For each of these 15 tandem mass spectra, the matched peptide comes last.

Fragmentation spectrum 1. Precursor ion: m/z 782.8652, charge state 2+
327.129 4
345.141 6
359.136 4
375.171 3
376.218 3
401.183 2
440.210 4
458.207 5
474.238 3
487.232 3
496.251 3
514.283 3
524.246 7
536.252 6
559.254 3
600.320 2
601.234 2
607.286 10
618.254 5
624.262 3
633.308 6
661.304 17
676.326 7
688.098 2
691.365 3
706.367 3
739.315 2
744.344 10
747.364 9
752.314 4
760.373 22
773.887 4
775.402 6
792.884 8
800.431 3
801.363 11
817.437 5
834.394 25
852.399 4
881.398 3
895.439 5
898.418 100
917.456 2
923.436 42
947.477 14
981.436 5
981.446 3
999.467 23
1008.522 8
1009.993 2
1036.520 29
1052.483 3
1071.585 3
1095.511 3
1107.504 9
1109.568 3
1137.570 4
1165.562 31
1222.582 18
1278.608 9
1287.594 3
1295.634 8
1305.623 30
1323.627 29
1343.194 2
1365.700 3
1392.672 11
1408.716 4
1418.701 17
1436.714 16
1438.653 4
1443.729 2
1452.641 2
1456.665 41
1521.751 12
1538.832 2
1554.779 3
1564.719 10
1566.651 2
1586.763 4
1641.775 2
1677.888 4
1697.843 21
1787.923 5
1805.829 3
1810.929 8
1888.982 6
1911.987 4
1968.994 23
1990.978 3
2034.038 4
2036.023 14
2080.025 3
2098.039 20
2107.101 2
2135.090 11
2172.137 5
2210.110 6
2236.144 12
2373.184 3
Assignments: 676.326 -> y6; 747.364 -> y7; 834.394 -> y8; 947.477 -> y9; 474.238 -> y9++; 1107.504 -> y10; 345.141 -> b3; 618.254 -> b5; 327.129 -> b3-H2O; 440.210 -> b4-H2O; 601.234 -> b5-NH3; 1564.719 -> parent
Best match: ETNLC[Carbamidomethyl]LSADVSEAR
Reliability: fairly confident, 90%
Alternative assignments: n/a
Intensity explained: 11% | Species: Mus musculus

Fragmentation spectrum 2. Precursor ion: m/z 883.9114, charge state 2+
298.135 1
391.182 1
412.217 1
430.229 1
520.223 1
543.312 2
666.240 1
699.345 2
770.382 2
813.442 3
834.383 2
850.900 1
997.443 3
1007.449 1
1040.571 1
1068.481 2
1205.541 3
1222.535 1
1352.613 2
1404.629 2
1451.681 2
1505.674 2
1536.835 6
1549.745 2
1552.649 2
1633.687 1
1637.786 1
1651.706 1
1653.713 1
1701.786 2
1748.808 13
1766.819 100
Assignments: 391.182 -> y3; 520.223 -> y4; 834.383 -> y8; 997.443 -> y9; 1068.481 -> y10; 1205.541 -> y11; 1352.613 -> y12; 1451.681 -> y13; 1637.786 -> y15; 699.345 -> b6; 770.382 -> b7; 298.135 -> b3-H2O; 1766.819 -> parent
Best match: ESVVFHAYGGSLEDEK
Reliability: fairly confident, 90%
Alternative assignments: n/a
Intensity explained: 73% | Species: Mus musculus

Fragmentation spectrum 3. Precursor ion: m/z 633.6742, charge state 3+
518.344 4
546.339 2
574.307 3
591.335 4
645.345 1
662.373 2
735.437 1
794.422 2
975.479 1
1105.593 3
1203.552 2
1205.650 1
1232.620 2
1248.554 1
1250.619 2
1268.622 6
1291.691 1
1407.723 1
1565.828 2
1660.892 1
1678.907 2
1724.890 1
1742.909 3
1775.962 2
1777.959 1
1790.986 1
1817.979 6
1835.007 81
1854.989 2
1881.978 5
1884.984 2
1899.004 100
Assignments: 591.335 -> y4; 662.373 -> y5; 1105.593 -> y9; 1742.909 -> y14; 546.339 -> b4; 794.422 -> b6; 1724.890 -> b14; 574.307 -> y4-NH3; 645.345 -> y5-NH3; 975.479 -> y8-NH3; 1565.828 -> y13-CH4SO; 1678.907 -> y14-CH4SO; 1660.892 -> b14-CH4SO; 518.344 -> a4; 1899.004 -> parent
Best match: RLYIM[Oxidation]TLGC[Carbamidomethyl]LAPYRR
Reliability: fairly confident, 90%
Alternative assignments: n/a
Intensity explained: 53% | Species: Mus musculus

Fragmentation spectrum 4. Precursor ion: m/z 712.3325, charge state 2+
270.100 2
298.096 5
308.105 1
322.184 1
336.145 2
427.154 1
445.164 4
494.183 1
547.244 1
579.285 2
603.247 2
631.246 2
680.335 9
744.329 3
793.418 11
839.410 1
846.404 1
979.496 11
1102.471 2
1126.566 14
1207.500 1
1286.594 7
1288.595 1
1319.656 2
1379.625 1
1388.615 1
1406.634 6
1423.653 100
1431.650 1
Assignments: 322.184 -> y2; 579.285 -> y4; 680.335 -> y5; 793.418 -> y6; 979.496 -> y7; 1126.566 -> y8; 1286.594 -> y9; 298.096 -> b2; 445.164 -> b3; 631.246 -> b4; 744.329 -> b5; 1102.471 -> b8; 427.154 -> b3-H2O; 270.100 -> a2; 603.247 -> a4; 1423.653 -> parent; 494.183 -> internal-C[Carbamidomethyl]FW
Best match: HC[Carbamidomethyl]FWLTQEFR
Reliability: confident, 99%
Alternative assignments: n/a
Intensity explained: 89% | Species: Mus musculus

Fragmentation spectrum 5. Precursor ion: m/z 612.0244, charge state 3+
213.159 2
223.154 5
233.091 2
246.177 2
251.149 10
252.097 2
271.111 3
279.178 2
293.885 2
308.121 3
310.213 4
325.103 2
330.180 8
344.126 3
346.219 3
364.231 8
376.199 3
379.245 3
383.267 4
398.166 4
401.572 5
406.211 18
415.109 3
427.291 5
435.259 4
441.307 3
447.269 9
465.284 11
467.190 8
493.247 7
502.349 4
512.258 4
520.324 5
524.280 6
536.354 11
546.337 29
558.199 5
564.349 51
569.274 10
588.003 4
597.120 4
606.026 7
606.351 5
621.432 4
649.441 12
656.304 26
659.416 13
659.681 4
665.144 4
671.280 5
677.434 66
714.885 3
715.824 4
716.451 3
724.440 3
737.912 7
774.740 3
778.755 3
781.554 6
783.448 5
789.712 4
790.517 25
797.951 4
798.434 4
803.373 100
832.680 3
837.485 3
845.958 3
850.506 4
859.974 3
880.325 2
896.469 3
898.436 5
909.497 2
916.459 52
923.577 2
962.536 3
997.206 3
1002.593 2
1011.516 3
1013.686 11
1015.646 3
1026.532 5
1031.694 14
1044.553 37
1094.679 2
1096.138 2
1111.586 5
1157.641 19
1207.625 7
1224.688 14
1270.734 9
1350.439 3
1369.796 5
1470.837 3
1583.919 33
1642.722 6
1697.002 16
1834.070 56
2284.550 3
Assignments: 246.177 -> y2; 406.211 -> y3; 569.274 -> y4; 656.304 -> y5; 803.373 -> y6; 916.459 -> y7; 1044.553 -> y8; 1157.641 -> y9; 1369.796 -> y11; 1470.837 -> y12; 1583.919 -> y13; 1697.002 -> y14; 251.149 -> b2; 364.231 -> b3; 465.284 -> b4; 564.349 -> b5; 677.434 -> b6; 790.517 -> b7; 1031.694 -> b9; 346.219 -> b3-H2O; 447.269 -> b4-H2O; 546.337 -> b5-H2O; 659.416 -> b6-H2O; 1013.686 -> b9-H2O; 223.154 -> a2; 536.354 -> a5; 649.441 -> a6; 606.026 -> parent-H2O+++; 606.351 -> parent-NH3+++; 1834.070 -> parent; 213.159 -> internal-VL; 427.291 -> internal-LLTV; 558.199 -> internal-FSYC[Carbamidomethyl]
Best match: HLLTVLLKLFSYC[Carbamidomethyl]VK
Reliability: confident, 99%
Alternative assignments: n/a
Intensity explained: 72% | Species: Mus musculus

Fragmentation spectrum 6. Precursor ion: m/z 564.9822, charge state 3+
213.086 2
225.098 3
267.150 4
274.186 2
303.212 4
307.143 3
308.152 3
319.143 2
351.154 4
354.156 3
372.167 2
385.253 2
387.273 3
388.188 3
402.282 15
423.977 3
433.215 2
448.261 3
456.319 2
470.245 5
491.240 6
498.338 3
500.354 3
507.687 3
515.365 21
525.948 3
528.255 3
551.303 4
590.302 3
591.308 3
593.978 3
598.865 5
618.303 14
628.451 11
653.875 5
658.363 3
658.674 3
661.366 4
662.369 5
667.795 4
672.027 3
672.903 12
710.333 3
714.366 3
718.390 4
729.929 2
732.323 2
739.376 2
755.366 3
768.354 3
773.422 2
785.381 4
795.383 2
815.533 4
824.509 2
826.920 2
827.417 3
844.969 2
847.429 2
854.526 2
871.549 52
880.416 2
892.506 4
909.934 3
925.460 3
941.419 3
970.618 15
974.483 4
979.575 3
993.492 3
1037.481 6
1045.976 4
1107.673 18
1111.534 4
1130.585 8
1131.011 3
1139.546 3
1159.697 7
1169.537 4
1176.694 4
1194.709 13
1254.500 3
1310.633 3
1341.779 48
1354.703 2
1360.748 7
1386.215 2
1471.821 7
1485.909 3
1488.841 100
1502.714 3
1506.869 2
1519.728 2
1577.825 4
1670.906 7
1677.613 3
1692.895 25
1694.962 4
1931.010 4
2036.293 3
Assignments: 303.212 -> y2; 402.282 -> y3; 515.365 -> y4; 628.451 -> y5; 871.549 -> y7; 970.618 -> y8; 1107.673 -> y9; 1194.709 -> y10; 1341.779 -> y11; 1488.841 -> y12; 385.253 -> y3-NH3; 498.338 -> y4-NH3; 854.526 -> y7-NH3; 1176.694 -> y10-H2O; 1471.821 -> y12-NH3; 225.098 -> internal-SH; 354.156 -> internal-FSH-H2O; 372.167 -> internal-FSH
Best match: GFFFSHVGWLLVRK
Reliability: confident, 99%
Alternative assignments: n/a
Intensity explained: 50%

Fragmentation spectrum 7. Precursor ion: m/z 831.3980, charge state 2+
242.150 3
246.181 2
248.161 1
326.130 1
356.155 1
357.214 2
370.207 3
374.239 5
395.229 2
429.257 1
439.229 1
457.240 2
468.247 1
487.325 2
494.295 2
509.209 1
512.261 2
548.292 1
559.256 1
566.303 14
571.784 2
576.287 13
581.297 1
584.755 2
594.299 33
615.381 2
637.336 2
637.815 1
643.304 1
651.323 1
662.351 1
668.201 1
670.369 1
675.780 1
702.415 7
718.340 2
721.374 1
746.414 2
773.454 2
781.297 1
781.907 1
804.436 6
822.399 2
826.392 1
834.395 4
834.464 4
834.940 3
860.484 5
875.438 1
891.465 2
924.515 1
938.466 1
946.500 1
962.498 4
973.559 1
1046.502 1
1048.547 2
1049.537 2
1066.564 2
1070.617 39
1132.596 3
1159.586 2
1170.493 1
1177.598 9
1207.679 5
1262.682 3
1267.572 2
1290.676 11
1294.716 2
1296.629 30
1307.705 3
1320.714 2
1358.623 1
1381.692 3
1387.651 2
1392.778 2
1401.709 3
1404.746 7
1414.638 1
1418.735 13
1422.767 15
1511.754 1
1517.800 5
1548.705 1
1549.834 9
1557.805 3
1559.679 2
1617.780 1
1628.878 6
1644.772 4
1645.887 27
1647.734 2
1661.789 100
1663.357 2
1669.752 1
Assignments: 248.161 -> y2; 395.229 -> y3; 494.295 -> y4; 1548.705 -> y13; 512.261 -> b4; 584.755 -> b10++; 1267.572 -> b11; 1414.638 -> b12; 822.399 -> parent-H2O++; 1661.789 -> parent
Best match: INFHHTSSEDVFTK
Reliability: fairly confident, 90%
Alternative assignments: n/a
Intensity explained: 23%

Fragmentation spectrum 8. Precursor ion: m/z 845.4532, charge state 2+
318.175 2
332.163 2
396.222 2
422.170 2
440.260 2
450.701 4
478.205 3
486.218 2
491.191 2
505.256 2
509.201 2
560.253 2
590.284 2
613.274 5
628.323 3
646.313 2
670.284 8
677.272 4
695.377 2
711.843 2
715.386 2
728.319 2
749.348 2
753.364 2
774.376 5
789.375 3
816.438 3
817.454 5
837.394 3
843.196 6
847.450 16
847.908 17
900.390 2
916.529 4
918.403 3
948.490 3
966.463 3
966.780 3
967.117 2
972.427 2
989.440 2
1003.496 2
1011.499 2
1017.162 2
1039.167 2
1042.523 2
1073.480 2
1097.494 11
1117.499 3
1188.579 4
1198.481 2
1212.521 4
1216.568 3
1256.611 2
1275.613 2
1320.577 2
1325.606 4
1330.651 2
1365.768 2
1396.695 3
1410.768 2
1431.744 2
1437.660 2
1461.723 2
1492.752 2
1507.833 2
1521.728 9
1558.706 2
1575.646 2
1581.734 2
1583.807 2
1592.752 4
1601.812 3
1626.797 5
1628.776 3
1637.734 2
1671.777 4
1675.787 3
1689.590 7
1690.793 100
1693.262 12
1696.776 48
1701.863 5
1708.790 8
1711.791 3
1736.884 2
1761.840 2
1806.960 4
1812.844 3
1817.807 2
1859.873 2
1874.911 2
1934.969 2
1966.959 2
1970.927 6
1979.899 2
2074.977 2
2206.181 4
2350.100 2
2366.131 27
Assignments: 318.175 -> y3; 478.205 -> y4; 817.454 -> y7; 916.529 -> y8; 715.386 -> y13++; 332.163 -> b3; 774.376 -> b7
Best match: M[Oxidation]LASQNIVLILC[Carbamidomethyl]GNK
Reliability: fairly confident, 90%
Alternative assignments: n/a
Intensity explained: 5% | Species: Mus musculus

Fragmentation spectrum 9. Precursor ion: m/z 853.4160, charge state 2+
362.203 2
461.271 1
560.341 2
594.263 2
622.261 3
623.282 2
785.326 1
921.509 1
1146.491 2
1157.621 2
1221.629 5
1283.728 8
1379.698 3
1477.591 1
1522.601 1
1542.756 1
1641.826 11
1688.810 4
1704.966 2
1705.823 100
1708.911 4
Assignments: 362.203 -> y3; 461.271 -> y4; 560.341 -> y5; 921.509 -> y8; 1221.629 -> y10; 1379.698 -> y12; 1542.756 -> y13; 622.261 -> b5; 785.326 -> b6; 1146.491 -> b9; 623.282 -> b10++; 594.263 -> a5; 1705.823 -> parent
Best match: YYSAHYM[Oxidation]TLVVQSK
Reliability: fairly confident, 90%
Alternative assignments: n/a
Intensity explained: 79% | Species: Mus musculus

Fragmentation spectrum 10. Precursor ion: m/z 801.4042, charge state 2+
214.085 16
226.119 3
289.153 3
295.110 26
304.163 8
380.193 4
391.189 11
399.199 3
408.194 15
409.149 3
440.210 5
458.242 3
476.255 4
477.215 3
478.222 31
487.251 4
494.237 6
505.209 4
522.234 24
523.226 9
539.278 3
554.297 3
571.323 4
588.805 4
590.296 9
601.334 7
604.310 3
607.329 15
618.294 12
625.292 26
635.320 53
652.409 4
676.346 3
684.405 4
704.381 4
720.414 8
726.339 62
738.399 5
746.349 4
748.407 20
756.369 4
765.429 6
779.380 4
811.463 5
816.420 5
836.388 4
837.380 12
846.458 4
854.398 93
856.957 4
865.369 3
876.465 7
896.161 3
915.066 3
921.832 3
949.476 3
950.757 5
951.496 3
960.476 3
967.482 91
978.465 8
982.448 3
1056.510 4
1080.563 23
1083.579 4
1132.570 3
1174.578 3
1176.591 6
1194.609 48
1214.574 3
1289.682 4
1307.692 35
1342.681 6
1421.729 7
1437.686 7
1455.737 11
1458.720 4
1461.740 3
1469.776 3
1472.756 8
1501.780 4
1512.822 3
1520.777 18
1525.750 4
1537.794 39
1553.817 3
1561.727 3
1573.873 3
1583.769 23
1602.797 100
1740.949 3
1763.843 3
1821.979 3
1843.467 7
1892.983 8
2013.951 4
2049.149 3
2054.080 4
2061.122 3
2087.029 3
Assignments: 304.163 -> y2; 391.189 -> y3; 478.222 -> y4; 625.292 -> y5; 726.339 -> y6; 854.398 -> y7; 967.482 -> y8; 1080.563 -> y9; 1194.609 -> y10; 1307.692 -> y11; 295.110 -> b2; 408.194 -> b3; 522.234 -> b4; 635.320 -> b5; 748.407 -> b6; 876.465 -> b7; 836.388 -> y7-H2O; 949.476 -> y8-H2O; 1176.591 -> y10-H2O; 588.805 -> y10-H2O++; 1289.682 -> y11-H2O; 458.242 -> b4-CH4SO; 505.209 -> b4-NH3; 571.323 -> b5-CH4SO; 618.294 -> b5-NH3; 684.405 -> b6-CH4SO; 960.476 -> b8-NH3; 607.329 -> a5; 720.414 -> a6
Best match: FM[Oxidation]INLLQTFSSER
Reliability: confident, 99%
Alternative assignments: n/a
Intensity explained: 57% | Species: Mus musculus

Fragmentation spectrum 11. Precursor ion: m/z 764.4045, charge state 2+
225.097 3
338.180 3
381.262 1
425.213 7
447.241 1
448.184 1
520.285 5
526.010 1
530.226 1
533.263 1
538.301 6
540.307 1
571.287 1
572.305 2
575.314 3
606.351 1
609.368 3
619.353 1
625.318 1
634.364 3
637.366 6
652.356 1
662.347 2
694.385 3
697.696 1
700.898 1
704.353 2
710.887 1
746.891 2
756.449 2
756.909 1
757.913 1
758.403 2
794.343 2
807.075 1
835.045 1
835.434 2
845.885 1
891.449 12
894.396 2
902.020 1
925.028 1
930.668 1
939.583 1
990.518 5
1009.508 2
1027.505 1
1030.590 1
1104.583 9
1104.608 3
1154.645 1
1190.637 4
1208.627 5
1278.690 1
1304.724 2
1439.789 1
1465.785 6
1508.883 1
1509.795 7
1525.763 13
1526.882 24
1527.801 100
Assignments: 575.314 -> y6; 662.347 -> y7; 891.449 -> y10; 990.518 -> y11; 1190.637 -> y13; 652.356 -> y14++; 225.097 -> b2; 338.180 -> b3; 425.213 -> b4; 538.301 -> b5; 637.366 -> b6; 694.385 -> b7; 520.285 -> b5-H2O; 619.353 -> b6-H2O; 625.318 -> b14-H2O++; 609.368 -> a6; 1527.801 -> parent
Best match: SHLSLVGTASGLGSNK
Reliability: confident, 99%
Alternative assignments: n/a
Intensity explained: 57% | Species: Mus musculus

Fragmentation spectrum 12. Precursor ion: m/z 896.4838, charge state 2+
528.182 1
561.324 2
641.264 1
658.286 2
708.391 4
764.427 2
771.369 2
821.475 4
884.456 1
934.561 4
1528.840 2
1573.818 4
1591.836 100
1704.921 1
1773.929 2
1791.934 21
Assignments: 561.324 -> y5; 708.391 -> y6; 821.475 -> y7; 934.561 -> y8; 1591.836 -> y14; 1704.921 -> y15; 1573.818 -> y14-H2O; 658.286 -> internal-PDAM[Oxidation]NL
Best match: SIPDAM[Oxidation]NLILFLATEK
Reliability: fairly confident, 90%
Alternative assignments: n/a
Intensity explained: 79% | Species: Mus musculus

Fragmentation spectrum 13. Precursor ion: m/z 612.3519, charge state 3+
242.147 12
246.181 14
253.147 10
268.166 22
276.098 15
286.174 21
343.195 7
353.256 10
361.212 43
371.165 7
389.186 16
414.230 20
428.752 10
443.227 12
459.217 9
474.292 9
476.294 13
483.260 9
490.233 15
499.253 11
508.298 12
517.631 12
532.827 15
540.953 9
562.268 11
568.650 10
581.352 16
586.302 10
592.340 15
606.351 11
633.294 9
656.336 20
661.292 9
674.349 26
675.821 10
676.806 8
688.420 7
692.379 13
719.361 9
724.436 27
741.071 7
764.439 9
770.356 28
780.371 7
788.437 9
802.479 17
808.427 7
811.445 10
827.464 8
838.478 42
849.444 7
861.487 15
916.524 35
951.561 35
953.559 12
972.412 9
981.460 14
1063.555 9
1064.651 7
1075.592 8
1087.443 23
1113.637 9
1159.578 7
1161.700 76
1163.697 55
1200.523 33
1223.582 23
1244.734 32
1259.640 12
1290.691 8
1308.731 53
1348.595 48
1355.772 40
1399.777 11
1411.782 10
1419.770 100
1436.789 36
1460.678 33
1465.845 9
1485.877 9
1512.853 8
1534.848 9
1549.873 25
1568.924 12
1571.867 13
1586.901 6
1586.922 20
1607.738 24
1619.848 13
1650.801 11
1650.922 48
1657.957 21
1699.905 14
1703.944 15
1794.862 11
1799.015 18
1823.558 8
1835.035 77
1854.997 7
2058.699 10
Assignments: 246.181 -> y2; 361.212 -> y3; 474.292 -> y4; 724.436 -> y6; 838.478 -> y7; 951.561 -> y8; 1064.651 -> y9; 532.827 -> y9++; 1161.700 -> y10; 581.352 -> y10++; 1308.731 -> y11; 1436.789 -> y12; 1549.873 -> y13; 1650.922 -> y14; 861.487 -> y15++; 286.174 -> b3; 674.349 -> b6; 343.195 -> y3-H2O; 1244.734 -> y11-CH4SO; 1419.770 -> y12-NH3; 1485.877 -> y13-CH4SO; 1586.922 -> y14-CH4SO; 1657.957 -> y15-CH4SO; 1703.944 -> y15-H2O; 268.166 -> b3-H2O; 656.336 -> b6-H2O; 1571.867 -> b14-H2O; 606.351 -> parent-H2O+++; 1835.035 -> parent; 389.186 -> internal-LQM[Oxidation]; 490.233 -> internal-TLQM[Oxidation]
Best match: IATLQM[Oxidation]PLLNLHLDVK
Reliability: confident, 99%
Alternative assignments: n/a
Intensity explained: 48% | Species: Mus musculus

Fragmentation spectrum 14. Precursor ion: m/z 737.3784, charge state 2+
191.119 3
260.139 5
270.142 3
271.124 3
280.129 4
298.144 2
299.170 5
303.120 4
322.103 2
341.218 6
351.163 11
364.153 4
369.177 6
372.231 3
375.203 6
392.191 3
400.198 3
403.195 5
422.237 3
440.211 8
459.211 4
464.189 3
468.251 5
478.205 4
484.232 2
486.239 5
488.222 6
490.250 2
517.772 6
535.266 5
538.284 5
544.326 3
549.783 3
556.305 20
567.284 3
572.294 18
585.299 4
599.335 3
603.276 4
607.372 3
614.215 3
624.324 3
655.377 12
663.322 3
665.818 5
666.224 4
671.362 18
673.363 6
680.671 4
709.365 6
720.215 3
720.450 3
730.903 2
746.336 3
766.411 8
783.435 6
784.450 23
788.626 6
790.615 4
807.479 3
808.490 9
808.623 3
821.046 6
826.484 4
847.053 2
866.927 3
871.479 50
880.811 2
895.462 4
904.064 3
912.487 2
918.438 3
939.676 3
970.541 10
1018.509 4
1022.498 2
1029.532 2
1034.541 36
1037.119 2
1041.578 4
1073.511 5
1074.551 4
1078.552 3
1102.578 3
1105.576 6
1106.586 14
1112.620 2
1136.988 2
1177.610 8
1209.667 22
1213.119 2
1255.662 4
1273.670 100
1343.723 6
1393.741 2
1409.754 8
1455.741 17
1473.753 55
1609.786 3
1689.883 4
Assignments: 459.211 -> y3; 572.294 -> y4; 671.362 -> y5; 784.450 -> y6; 871.479 -> y7; 1034.541 -> y8; 517.772 -> y8++; 1105.576 -> y9; 1273.670 -> y11; 369.177 -> b4; 440.211 -> b5; 603.276 -> b6; 720.450 -> y6-CH4SO; 807.479 -> y7-CH4SO; 970.541 -> y8-CH4SO; 1041.578 -> y9-CH4SO; 1112.620 -> y10-CH4SO; 1209.667 -> y11-CH4SO; 1255.662 -> y11-H2O; 280.129 -> b3-H2O; 351.163 -> b4-H2O; 270.142 -> a3; 1473.753 -> parent; 403.195 -> internal-PAAY
Best match: EAPAAYSLVIM[Oxidation]HR
Reliability: confident, 99%
Alternative assignments: n/a
Intensity explained: 54% | Species: Mus musculus

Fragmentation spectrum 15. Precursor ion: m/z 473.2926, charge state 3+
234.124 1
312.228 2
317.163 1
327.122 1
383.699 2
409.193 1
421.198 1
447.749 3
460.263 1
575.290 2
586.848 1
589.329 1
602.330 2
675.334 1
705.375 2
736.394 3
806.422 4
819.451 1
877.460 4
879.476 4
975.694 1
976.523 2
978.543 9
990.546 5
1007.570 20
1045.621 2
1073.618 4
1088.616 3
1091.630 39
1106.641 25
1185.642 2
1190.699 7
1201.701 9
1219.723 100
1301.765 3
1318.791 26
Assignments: 447.749 -> y8++; 1007.570 -> y9; 1106.641 -> y10; 1219.723 -> y11; 1318.791 -> y12; 312.228 -> b3; 806.422 -> y7-NH3; 877.460 -> y8-NH3; 990.546 -> y9-NH3; 1301.765 -> y12-NH3
Best match: VVLVLAGRYSGRK
Reliability: fairly confident, 90%
Alternative assignments: n/a
Intensity explained: 65% | Species: Mus musculus

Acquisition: The sample derives from Mus musculus. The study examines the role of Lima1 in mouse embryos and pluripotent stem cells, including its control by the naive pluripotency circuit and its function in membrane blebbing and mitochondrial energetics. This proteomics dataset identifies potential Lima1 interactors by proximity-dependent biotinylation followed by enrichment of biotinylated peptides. Enzymatic digestion was performed using trypsin. The spectra were recorded on timsTOF Pro. Note that fragments of known charge are reported as if singly charged.